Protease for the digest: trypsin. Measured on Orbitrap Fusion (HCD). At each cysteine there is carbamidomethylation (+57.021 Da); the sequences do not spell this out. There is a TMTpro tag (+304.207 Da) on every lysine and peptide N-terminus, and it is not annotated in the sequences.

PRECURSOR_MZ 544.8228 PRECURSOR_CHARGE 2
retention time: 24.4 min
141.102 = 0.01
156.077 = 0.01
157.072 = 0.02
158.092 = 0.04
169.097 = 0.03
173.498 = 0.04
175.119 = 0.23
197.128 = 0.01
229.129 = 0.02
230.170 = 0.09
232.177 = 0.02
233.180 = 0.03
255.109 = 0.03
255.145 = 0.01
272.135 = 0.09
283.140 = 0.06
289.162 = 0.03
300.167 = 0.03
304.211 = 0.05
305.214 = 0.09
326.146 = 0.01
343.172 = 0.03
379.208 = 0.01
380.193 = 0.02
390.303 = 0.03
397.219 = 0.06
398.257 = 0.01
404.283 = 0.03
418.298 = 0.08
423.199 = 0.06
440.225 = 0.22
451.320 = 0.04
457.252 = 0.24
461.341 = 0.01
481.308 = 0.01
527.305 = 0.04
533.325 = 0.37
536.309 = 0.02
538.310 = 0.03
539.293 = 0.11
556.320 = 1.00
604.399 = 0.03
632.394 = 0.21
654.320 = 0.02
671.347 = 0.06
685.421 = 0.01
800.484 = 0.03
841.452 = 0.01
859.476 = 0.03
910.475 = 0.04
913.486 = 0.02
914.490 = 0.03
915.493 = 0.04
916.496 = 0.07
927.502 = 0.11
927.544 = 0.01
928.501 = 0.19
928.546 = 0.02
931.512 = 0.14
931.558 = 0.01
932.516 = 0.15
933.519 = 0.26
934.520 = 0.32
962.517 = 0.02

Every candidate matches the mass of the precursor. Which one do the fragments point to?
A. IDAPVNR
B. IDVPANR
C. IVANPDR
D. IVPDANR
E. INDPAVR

Choose B, IDVPANR. Matched b and y ions stand at 7 for A, 10 for B, 3 for C, 5 for D and 3 for E.

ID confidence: near certain
Marked peaks: 141.102 is internal-PA-CO; 158.092 is y1-NH3; 169.097 is internal-PA; 175.119 is y1; 197.128 is internal-VP; 229.129 is y4 2+; 272.135 is y2-NH3; 283.140 is internal-PAN; 289.162 is y2; 305.214 is cleaved tag; 343.172 is y3-NH3; 390.303 is a1; 418.298 is b1; 440.225 is y4-NH3; 457.252 is y4; 533.325 is b2; 536.309 is prec-NH3 2+; 539.293 is y5-NH3; 556.320 is y5; 604.399 is a3; 632.394 is b3; 654.320 is y6-NH3; 671.347 is y6; 800.484 is b5